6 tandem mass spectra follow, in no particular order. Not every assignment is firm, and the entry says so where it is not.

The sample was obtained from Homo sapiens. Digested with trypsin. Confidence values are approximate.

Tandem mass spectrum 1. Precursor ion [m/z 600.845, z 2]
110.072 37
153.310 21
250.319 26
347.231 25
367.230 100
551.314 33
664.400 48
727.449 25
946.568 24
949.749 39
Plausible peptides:
1. [TMT6plex]-HPSILELY | 0.30
Peak identities:
b1 367.230
b3 551.314
b4 664.400
imm H 110.072

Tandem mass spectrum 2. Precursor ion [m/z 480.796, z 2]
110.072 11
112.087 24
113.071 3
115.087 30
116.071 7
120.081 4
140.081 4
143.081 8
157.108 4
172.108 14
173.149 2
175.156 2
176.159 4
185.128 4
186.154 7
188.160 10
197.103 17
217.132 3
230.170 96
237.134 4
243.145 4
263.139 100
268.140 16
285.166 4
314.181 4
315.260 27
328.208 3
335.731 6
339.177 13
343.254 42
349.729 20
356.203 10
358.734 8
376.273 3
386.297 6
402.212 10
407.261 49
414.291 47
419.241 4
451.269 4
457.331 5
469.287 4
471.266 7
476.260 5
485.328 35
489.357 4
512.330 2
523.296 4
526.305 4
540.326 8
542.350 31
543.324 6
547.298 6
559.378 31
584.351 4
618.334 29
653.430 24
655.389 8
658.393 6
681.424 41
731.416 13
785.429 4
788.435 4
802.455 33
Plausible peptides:
1. [TMT6plex]-LAAGRPF | 0.95
Modifications: a TMT 6/10/11-plex tag on the N-terminus | Intensity explained: 61% | Protein match: Serine/threonine-protein kinase PAK 4 (PAK4, O96013)
Peak identities:
y2 263.139
y3 419.241
y4 476.260
y5 547.298
y6 618.334
b1 343.254
b2 414.291
b3 485.328
b4 542.350
b5++ 349.729
y3-NH3 402.212
b5-NH3 681.424
a1 315.260
a2 386.297
a3 457.331
internal AA-CO 115.087
internal AA 143.081
internal AGR 285.166
internal AAGR 356.203
imm R-NH3 112.087
imm F 120.081
intact tag 230.170

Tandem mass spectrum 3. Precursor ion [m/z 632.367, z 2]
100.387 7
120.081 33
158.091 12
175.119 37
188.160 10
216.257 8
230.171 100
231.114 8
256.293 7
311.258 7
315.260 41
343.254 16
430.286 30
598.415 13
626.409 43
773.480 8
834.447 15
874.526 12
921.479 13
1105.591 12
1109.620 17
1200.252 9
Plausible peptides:
1. [TMT6plex]-LSPVFTQSR | 0.99
Modifications: a TMT 6/10/11-plex tag on the N-terminus | Intensity explained: 81% | Protein match: Mitogen-activated protein kinase kinase kinase 1 (MAP3K1, Q13233)
Peak identities:
y1 175.119
y7 834.447
y8 921.479
b1 343.254
b2 430.286
b4 626.409
b5 773.480
b6 874.526
y1-NH3 158.091
a1 315.260
a4 598.415
imm F 120.081
intact tag 230.171

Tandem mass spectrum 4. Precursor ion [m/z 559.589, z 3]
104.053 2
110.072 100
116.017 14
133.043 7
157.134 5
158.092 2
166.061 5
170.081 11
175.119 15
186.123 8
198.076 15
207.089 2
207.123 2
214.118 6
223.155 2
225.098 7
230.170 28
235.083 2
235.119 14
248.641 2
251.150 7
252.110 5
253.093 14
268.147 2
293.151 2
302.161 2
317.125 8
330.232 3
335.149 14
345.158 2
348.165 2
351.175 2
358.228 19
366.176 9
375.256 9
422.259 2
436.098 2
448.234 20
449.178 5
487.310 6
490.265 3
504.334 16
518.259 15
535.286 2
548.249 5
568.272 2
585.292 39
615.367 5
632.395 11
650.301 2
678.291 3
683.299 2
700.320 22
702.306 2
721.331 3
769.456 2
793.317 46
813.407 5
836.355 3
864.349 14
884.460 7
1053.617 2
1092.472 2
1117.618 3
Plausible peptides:
1. [TMT6plex]-QC[Carbamidomethyl]C[Carbamidomethyl]DAIDHLC[Carbamidomethyl]R | 0.99
Modifications: a TMT 6/10/11-plex tag on the N-terminus, carbamidomethylation on C2, carbamidomethylation on C3 and carbamidomethylation on C10 | Intensity explained: 68% | Protein match: DNA-dependent protein kinase catalytic subunit (PRKDC, P78527)
Peak identities:
y1 175.119
y2 335.149
y3 448.234
y4 585.292
y4++ 293.151
y5 700.320
y6 813.407
b1 358.228
b2 518.259
b3 678.291
b4 793.317
b5 864.349
b7 1092.472
y1-NH3 158.092
y4-NH3 568.272
y5-NH3 683.299
a1 330.232
a2 490.265
a3 650.301
a5 836.355
internal HL-CO 223.155
internal DH-CO 225.098
internal HL 251.150
internal DH 253.093
internal IDH 366.176
internal C[Carbamidomethyl]C[Carbamidomethyl]D 436.098
imm H 110.072
imm C(cam) 133.043
intact tag 230.170

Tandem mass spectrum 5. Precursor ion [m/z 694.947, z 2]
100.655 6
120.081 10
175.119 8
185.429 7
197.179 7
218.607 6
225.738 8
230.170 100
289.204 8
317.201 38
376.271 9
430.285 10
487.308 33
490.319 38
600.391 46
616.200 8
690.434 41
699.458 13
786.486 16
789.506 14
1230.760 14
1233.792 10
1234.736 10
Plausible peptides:
1. [TMT6plex]-SLGLVSLGGK[TMT6plex] | 0.99
Modifications: a TMT 6/10/11-plex tag on the N-terminus and a TMT 6/10/11-plex tag on K10 | Intensity explained: 80% | Protein match: Serpin H1 (SERPINH1, P50454)
Peak identities:
y1 376.271
y3 490.319
y5 690.434
y6 789.506
b1 317.201
b2 430.285
b3 487.308
b4 600.391
b5 699.458
b6 786.486
a1 289.204
intact tag 230.170

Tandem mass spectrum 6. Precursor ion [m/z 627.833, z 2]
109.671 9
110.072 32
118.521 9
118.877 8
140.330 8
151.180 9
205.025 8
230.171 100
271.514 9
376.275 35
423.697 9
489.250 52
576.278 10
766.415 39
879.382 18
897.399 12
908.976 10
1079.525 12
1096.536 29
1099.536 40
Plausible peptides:
1. [TMT6plex]-GSDSSSEK[TMT6plex] | 0.50
Peak identities:
y1 376.275
y5 766.415
b3 489.250
b4 576.278
b7 879.382
intact tag 230.171